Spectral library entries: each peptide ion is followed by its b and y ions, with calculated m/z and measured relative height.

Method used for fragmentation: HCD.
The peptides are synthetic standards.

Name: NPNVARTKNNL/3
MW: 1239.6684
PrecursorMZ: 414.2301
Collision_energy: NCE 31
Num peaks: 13
132.1019 67 y1+
212.1030 100 b2+
246.1448 23 y2+
373.2194 26 y6++
408.7379 42 y7++
458.2722 54 y8++
498.2727 29 b9++
515.2936 46 y9++
555.2941 34 b10++
563.8200 45 y10++
816.4686 53 y7+
915.5370 32 y8+
1029.5800 44 y9+

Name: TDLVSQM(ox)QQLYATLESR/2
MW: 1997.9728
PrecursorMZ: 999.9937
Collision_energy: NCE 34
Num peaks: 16
175.1190 22 y1+
217.0819 52 b2+
262.1510 51 y2+
330.1660 100 b3+
391.1936 30 y3+
429.2344 8 b4+
504.2776 31 y4+
516.2664 7 b5+
605.3253 48 y5+
676.3624 64 y6+
839.4258 71 y7+
952.5098 49 y8+
1080.5684 38 y9+
1208.6270 52 y10+
1355.6624 18 y11+
1570.7529 25 y13+

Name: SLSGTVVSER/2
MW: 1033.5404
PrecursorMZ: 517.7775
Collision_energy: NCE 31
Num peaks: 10
175.1190 14 y1+
201.1234 51 b2+
288.1554 8 b3+
345.1768 3 b4+
391.1936 12 y3+
490.2620 25 y4+
589.3304 20 y5+
690.3781 9 y6+
747.3995 21 y7+
834.4316 100 y8+

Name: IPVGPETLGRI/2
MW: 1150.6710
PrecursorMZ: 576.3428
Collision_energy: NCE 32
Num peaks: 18
132.1019 2 y1+
211.1441 21 b2+
310.2125 4 b3+
345.2245 4 y3+
367.2340 6 b4+
393.2294 7 y7++
421.7402 6 y8++
458.3085 4 y4+
471.2744 3 y9++
510.7955 2 b10++
519.8007 66 y10++
559.3562 9 y5+
688.3988 4 y6+
694.3770 1 b7+
785.4516 25 y7+
842.4730 100 y8+
941.5414 45 y9+
1038.5942 16 y10+

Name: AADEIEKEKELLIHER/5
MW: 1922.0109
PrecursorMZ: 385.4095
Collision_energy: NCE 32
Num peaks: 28
143.0815 11 b2+
175.1190 55 y1+
221.1139 32 y3++
223.1344 1 y5+++
258.1085 7 b3+
277.6559 15 y4++
304.1616 29 y2+
334.1979 10 y5++
346.5416 2 y8+++
390.7400 7 y6++
432.2541 3 y10+++
441.2205 100 y3+
455.2613 4 y7++
475.2683 1 y11+++
512.9630 3 y12+++
519.3087 7 y8++
554.3045 76 y4+
555.9772 1 y13+++
583.8300 6 y9++
594.3195 3 y14+++
647.8775 13 y10++
667.3886 42 y5+
712.3988 10 y11++
768.9409 3 y12++
780.4727 25 y6+
909.5153 16 y7+
1037.6102 7 y8+
1166.6528 5 y9+

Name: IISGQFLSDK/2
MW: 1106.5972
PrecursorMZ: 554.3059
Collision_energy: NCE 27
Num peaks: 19
147.1128 1 y1+
227.1754 23 b2+
262.1397 1 y2+
314.2074 2 b3+
349.1718 4 y3+
369.1951 1 y6++
371.2289 1 b4+
441.2218 1 y8++
462.2558 2 y4+
497.7638 3 y9++
499.2875 1 b5+
609.3243 3 y5+
646.3559 1 b6+
737.3828 1 y6+
759.4399 1 b7+
794.4043 7 y7+
881.4363 100 y8+
961.4989 1 b9+
994.5204 9 y9+

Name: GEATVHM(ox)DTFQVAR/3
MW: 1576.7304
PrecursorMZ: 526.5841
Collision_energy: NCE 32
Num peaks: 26
173.1159 1 y3++
175.1190 21 y1+
187.0713 100 b2+
246.1561 21 y2+
258.1085 10 b3+
310.6794 3 y5++
345.2245 42 y3+
359.1561 3 b4+
473.2831 64 y4+
479.7004 3 b9++
560.7639 85 y9++
595.2834 2 b6+
610.2980 19 y10++
617.2639 1 b11++
620.3515 35 y5+
660.8219 21 y11++
696.3405 68 y12++
721.3992 18 y6+
760.8618 1 y13++
836.4261 26 y7+
857.3458 2 b8+
958.3935 5 b9+
983.4615 23 y8+
1105.4619 1 b10+
1120.5204 8 y9+
1219.5889 1 y10+

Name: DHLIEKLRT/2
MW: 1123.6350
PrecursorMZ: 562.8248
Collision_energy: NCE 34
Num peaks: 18
120.0655 2 y1+
240.1343 2 b4++
253.0931 100 b2+
276.1666 3 y2+
323.6978 1 y5++
366.1772 38 b3+
380.2398 1 y6++
389.2507 4 y3+
436.7818 3 y7++
479.2613 3 b4+
503.2956 5 b8++
505.3113 19 y8++
517.3456 9 y4+
608.3038 1 b5+
646.3882 17 y5+
759.4723 31 y6+
849.4828 1 b7+
872.5564 25 y7+

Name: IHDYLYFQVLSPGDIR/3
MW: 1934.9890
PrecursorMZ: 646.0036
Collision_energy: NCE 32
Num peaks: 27
175.1190 7 y1+
251.1503 6 b2+
279.1557 19 y5++
288.2030 54 y2+
322.6718 1 y6++
366.1772 3 b3+
403.1976 1 b6++
403.2299 1 y3+
460.2514 4 y4+
476.7318 7 b7++
529.2405 6 b4+
540.7611 7 b8++
557.3042 100 y5+
590.2953 3 b9++
642.3246 14 b5+
644.3362 22 y6+
646.8373 2 b10++
690.3533 1 b11++
757.4203 9 y7+
805.3879 31 b6+
856.4887 3 y8+
952.4564 12 b7+
984.5472 1 y9+
1080.5149 23 b8+
1179.5834 11 b9+
1292.6674 1 b10+
1379.6995 1 b11+

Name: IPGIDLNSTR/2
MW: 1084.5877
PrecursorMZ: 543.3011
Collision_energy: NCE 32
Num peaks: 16
175.1190 2 y1+
211.1441 3 b2+
268.1656 6 b3+
276.1666 1 y2+
363.1987 2 y3+
381.2496 1 b4+
409.7220 1 y7++
477.2416 6 y4+
486.7591 100 y9++
496.2766 1 b5+
590.3256 11 y5+
705.3526 20 y6+
723.4036 1 b7+
818.4366 7 y7+
875.4581 33 y8+
972.5109 13 y9+

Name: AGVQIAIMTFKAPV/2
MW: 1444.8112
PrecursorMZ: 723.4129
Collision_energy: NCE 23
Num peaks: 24
129.0659 1 b2+
215.1390 100 y2+
228.1343 11 b3+
286.1761 17 y3+
356.1928 17 b4+
414.2711 11 y4+
469.2769 17 b5+
540.3140 20 b6+
561.3395 7 y5+
609.8494 4 y11++
616.3470 4 b12++
653.3981 15 b7+
662.3872 12 y6+
664.8734 2 b13++
784.4386 8 b8+
793.4277 19 y7+
885.4863 4 b9+
906.5117 12 y8+
977.5488 25 y9+
1032.5547 5 b10+
1090.6329 8 y10+
1160.6497 5 b11+
1218.6915 3 y11+
1231.6868 54 b12+

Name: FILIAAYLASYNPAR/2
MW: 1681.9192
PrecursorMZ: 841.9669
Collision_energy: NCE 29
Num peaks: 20
175.1190 9 y1+
261.1598 64 b2+
343.2088 26 y3+
374.2438 78 b3+
457.2518 31 y4+
487.3279 21 b4+
558.3650 16 b5+
620.3151 28 y5+
629.4021 18 b6+
707.3471 78 y6+
778.3842 100 y7+
792.4655 25 b7+
891.4683 77 y8+
905.5495 12 b8+
976.5866 6 b9+
1054.5316 80 y9+
1125.5687 83 y10+
1196.6058 94 y11+
1309.6899 28 y12+
1422.7739 17 y13+